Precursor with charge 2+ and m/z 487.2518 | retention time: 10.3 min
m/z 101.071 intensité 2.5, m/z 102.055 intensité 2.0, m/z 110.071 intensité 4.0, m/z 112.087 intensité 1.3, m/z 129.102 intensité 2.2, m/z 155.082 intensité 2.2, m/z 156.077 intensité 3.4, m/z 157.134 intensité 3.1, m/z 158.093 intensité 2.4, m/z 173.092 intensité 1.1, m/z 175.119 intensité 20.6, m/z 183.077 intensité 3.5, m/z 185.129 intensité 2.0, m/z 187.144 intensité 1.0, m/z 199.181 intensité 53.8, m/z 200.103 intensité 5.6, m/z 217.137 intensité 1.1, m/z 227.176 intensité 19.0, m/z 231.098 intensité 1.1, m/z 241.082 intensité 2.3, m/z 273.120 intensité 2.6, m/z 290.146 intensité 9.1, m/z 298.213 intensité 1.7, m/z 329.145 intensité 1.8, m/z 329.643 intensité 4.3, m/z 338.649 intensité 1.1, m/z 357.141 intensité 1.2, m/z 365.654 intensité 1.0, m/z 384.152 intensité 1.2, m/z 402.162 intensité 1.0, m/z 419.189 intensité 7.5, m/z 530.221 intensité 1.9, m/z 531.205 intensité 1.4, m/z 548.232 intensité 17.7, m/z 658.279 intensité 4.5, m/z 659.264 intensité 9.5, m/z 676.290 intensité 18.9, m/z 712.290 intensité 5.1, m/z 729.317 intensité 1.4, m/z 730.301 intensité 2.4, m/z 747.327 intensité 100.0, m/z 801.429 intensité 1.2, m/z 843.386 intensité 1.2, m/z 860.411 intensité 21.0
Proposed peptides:
1. LLAQEEDR [99%]
Explained intensity: 91% | Specificity: one end was not made by the enzyme | Order not shown by the fragments: none
What each peak is:
m/z 101.071 intensité 2.5 [imm. Q], m/z 102.055 intensité 2.0 [imm. E], m/z 110.071 intensité 4.0 [unassigned], m/z 112.087 intensité 1.3 [imm. R-NH3], m/z 129.102 intensité 2.2 [unassigned], m/z 155.082 intensité 2.2 [unassigned], m/z 156.077 intensité 3.4 [unassigned], m/z 157.134 intensité 3.1 [internal LA-CO], m/z 158.093 intensité 2.4 [y1-NH3], m/z 173.092 intensité 1.1 [unassigned], m/z 175.119 intensité 20.6 [y1], m/z 183.077 intensité 3.5 [unassigned], m/z 185.129 intensité 2.0 [internal LA], m/z 187.144 intensité 1.0 [unassigned], m/z 199.181 intensité 53.8 [a2], m/z 200.103 intensité 5.6 [internal AQ], m/z 217.137 intensité 1.1 [unassigned], m/z 227.176 intensité 19.0 [b2], m/z 231.098 intensité 1.1 [unassigned], m/z 241.082 intensité 2.3 [unassigned], m/z 273.120 intensité 2.6 [y2-NH3], m/z 290.146 intensité 9.1 [y2], m/z 298.213 intensité 1.7 [b3], m/z 329.145 intensité 1.8 [internal AQE], m/z 329.643 intensité 4.3 [y5-H2O^2], m/z 338.649 intensité 1.1 [y5^2], m/z 357.141 intensité 1.2 [unassigned], m/z 365.654 intensité 1.0 [y6-NH3^2], m/z 384.152 intensité 1.2 [unassigned], m/z 402.162 intensité 1.0 [y3-NH3], m/z 419.189 intensité 7.5 [y3], m/z 530.221 intensité 1.9 [y4-H2O], m/z 531.205 intensité 1.4 [y4-NH3], m/z 548.232 intensité 17.7 [y4], m/z 658.279 intensité 4.5 [y5-H2O], m/z 659.264 intensité 9.5 [y5-NH3], m/z 676.290 intensité 18.9 [y5], m/z 712.290 intensité 5.1 [unassigned], m/z 729.317 intensité 1.4 [y6-H2O], m/z 730.301 intensité 2.4 [y6-NH3], m/z 747.327 intensité 100.0 [y6], m/z 801.429 intensité 1.2 [unassigned], m/z 843.386 intensité 1.2 [y7-NH3], m/z 860.411 intensité 21.0 [y7]

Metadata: For digestion, trypsin was used. Fragment ions were generated by HCD.